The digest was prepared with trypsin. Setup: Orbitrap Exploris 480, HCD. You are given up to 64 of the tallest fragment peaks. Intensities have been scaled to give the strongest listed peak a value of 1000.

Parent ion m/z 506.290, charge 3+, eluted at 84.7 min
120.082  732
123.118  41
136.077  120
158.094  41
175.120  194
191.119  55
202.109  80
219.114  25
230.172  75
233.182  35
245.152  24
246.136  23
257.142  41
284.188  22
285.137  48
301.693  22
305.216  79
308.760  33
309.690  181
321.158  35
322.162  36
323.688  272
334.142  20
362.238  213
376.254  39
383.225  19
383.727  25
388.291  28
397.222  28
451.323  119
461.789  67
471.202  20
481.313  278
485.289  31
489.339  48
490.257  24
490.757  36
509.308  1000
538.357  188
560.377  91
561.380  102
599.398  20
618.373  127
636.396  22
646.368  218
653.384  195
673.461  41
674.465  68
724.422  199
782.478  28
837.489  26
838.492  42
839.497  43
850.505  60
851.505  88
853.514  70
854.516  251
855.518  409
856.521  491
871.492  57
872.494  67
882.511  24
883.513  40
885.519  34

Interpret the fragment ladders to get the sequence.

A neutral mass of 1515.848 Da follows from the precursor at m/z 506.290 with charge 3+.

y ladder, read from the C-terminal end, beginning with water plus a proton (19.018):
y1 451.323: +432.305 = K(+304.21)
y2 538.357: +87.034 = S
y3 653.384: +115.027 = D
y4 724.422: +71.038 = A
y5 871.492: +147.070 = F
Taking the last y ion from MH+ leaves 645.36 = residues left unassigned

b series, N-terminal residue first, counted from a proton (1.007):
b1 362.238: +361.231 = G with the terminal +304.21
b2 509.308: +147.070 = F
b3 646.368: +137.060 = H

We match the spectrum to (+304.21)-GFHFADSK(+304.21), calculated mass 1515.833 Da.

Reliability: 0.99
Ions assigned: 120.08 = F immonium, 191.12 = internal FA-CO, 219.11 = internal FA, 257.14 = internal FH-CO, 285.14 = internal FH, 305.22 = intact tag, 323.69 = b3++, 334.14 = internal FAD, 362.24 = b1, 397.22 = b4++, 451.32 = y1, 471.20 = internal HFAD, 481.31 = a2, 490.26 = b6++, 509.31 = b2, 538.36 = y2, 618.37 = a3, 646.37 = b3, 653.38 = y3, 724.42 = y4, 871.49 = y5